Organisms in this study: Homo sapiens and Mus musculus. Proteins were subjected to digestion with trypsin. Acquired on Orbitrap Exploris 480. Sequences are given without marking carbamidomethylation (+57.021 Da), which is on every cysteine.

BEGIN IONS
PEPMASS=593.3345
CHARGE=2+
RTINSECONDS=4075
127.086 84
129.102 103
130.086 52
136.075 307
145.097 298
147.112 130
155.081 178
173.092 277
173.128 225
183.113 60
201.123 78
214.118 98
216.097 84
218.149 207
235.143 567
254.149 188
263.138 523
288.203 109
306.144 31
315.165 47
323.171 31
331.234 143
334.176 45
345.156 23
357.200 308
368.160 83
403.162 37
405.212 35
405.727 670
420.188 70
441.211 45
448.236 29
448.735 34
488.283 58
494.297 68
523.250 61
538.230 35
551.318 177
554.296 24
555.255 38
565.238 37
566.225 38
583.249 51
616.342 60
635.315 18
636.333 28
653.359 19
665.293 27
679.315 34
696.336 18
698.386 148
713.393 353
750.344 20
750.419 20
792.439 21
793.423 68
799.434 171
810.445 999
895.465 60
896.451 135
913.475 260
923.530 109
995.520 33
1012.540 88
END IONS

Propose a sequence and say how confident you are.
VYIPPQAELR
Estimated confidence: near certain

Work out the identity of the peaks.
810.445: y7
405.727: y7(2+)
235.143: a2
263.138: b2
713.393: y6
357.200: y6(2+)
136.075: imm. Y
698.386: b6
923.530: y8
288.203: y2
793.423: y7-NH3
523.250: internal PPQAE
616.342: y5
488.283: y4
323.171: internal PPQ
636.333: internal PPQAEL
792.439: y7-H2O

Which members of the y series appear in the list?
y2, y4, y5, y6, y7 and y8.

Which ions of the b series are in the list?
b2 and b6.

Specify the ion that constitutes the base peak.
The peak at m/z 810.445 belongs to y7, i.e. the last 7 residues (PPQAELR), charge 1+.

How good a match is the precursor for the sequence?
Using the theoretical m/z of 593.3350, one obtains an error of -0.8 ppm.